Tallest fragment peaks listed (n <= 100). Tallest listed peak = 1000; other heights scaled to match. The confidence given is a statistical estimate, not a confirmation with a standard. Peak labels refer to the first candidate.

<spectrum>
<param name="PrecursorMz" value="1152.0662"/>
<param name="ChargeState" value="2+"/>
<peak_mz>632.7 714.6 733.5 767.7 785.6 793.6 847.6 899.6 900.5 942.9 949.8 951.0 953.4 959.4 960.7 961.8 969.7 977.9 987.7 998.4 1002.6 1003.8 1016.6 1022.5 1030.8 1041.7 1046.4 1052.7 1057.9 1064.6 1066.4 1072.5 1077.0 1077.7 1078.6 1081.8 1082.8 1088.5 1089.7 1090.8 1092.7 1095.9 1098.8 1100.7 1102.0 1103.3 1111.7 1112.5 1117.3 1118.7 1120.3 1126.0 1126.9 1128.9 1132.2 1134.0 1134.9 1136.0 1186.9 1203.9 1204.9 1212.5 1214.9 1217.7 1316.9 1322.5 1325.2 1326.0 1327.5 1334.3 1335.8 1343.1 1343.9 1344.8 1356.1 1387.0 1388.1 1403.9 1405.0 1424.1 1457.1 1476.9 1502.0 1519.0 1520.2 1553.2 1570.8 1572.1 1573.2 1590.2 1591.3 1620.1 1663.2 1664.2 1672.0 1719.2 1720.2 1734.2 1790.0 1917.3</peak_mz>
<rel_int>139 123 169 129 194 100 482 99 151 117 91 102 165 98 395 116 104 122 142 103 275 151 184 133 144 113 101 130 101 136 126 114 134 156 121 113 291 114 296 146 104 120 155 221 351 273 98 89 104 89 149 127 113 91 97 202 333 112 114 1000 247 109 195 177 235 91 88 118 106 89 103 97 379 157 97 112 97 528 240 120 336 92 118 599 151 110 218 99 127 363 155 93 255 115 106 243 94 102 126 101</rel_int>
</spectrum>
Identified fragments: 632.7 [y6], 733.5 [y7], 847.6 [y8], 960.7 [y9], 1089.7 [y10], 1203.9 [y11], 1316.9 [y12], 1403.9 [y13], 1519.0 [y14], 1590.2 [y15], 1719.2 [y16], 1790.0 [y17], 714.6 [b7], 785.6 [b8], 900.5 [b9], 987.7 [b10], 1100.7 [b11], 1214.9 [b12], 1343.9 [b13], 1457.1 [b14], 1672.0 [b16], 767.7 [b8-H2O], 969.7 [b10-H2O], 1082.8 [b11-H2O], 961.8 [y9 13C], 1090.8 [y10 13C], 1204.9 [y11 13C], 1344.8 [b13 13C], 1405.0 [y13 13C], 1520.2 [y14 13C], 1591.3 [y15 13C], 1720.2 [y16 13C]
Putative peptide: VTALEAEADSLNELNTDELAGK, probability 0.99
Modified residues: none | Error: +0.1 ppm | Intensity explained: 48% | Bond coverage: 12 of 21 | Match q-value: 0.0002 | Neutral mass: 2302.118 Da | Residues whose order the peaks leave open: V1-E5, D17-K22

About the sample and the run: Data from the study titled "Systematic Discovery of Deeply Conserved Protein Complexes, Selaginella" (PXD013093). Sampled organism(s): Selaginella moellendorffii. Sample conditions: run type: fraction series; material: green tissue; extract: native protein extract, size exclusion chromatography; fraction: SEC fraction 12. Protease used: trypsin. Which instrument? Orbitrap Fusion Lumos. Fragments were measured at unit resolution, so match them within 0.5 m/z.